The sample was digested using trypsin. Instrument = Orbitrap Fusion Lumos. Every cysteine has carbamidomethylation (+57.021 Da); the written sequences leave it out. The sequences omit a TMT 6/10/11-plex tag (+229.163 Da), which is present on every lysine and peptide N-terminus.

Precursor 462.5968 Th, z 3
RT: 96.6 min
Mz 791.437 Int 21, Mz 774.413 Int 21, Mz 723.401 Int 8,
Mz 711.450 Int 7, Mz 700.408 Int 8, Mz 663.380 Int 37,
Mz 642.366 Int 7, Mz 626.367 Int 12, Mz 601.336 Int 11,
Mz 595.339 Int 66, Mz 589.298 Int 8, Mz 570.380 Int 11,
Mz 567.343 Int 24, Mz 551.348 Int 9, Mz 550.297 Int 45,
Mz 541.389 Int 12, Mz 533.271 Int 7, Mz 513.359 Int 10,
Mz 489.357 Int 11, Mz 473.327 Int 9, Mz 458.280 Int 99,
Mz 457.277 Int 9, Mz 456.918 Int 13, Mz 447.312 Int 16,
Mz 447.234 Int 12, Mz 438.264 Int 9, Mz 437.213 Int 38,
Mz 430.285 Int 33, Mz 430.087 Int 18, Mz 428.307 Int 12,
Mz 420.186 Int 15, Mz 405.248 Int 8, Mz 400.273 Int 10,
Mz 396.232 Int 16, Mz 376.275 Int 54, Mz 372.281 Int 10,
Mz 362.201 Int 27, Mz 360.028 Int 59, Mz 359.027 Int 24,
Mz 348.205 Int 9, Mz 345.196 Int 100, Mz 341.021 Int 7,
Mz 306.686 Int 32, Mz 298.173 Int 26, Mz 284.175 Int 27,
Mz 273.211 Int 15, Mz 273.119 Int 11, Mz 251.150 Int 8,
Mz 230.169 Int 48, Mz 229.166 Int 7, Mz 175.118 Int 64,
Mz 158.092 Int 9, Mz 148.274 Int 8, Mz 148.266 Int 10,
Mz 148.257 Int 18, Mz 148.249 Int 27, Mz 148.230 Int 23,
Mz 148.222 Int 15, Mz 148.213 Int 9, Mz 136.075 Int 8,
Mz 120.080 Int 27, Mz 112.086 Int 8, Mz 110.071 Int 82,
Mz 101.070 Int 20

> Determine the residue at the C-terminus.
Arginine, R.

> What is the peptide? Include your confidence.
DIHQLIFDR
Reliability: 99%

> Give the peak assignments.
imm Q	101.070
imm H	110.071
imm R-NH3	112.086
imm F	120.080
y1-NH3	158.092
y1	175.118
tag ion	230.169
int IH	251.150
y2-NH3	273.119
b3++	298.173
b1	345.196
b4++	362.201
y3-NH3	420.186
a2	430.285
y3	437.213
precursor-NH3+++	456.918
b2	458.280
y4-NH3	533.271
y4	550.297
a3	567.343
b3	595.339
y5	663.380
b4	723.401
y6-NH3	774.413
y6	791.437

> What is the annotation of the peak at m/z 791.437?
Identity of m/z 791.437: y6 - the last 6 residues (QLIFDR), charge 1+.